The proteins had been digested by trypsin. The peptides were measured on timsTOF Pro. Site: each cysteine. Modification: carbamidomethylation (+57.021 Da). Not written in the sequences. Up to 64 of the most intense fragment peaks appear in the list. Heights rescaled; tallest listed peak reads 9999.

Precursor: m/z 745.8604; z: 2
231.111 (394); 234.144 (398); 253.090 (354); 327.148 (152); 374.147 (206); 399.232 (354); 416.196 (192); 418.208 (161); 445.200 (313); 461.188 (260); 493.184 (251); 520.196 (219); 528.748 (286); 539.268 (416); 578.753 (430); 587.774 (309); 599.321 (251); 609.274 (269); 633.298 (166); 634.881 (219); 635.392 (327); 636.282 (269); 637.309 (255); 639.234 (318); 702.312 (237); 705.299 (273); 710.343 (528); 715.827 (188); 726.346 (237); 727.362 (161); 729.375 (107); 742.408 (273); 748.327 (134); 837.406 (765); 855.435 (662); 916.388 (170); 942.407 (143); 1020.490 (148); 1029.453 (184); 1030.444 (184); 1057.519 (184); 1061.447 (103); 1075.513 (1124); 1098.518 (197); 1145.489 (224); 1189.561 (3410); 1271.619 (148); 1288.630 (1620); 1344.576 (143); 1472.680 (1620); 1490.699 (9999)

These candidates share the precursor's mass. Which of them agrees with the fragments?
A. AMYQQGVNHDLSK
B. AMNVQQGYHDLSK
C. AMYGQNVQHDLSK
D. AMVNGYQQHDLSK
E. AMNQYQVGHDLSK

Candidate D.

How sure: firm
Explained peaks: {"234.144": "y2+", "416.196": "b4+", "599.321": "y5+", "636.282": "b6+", "710.343": "y12++", "727.362": "y6+", "837.406": "y7-H2O+", "855.435": "y7+", "1029.453": "b9+", "1057.519": "y9-H2O+", "1075.513": "y9+", "1189.561": "y10+", "1271.619": "y11-NH3+", "1288.630": "y11+", "1344.576": "b12+", "1490.699": "prec+"}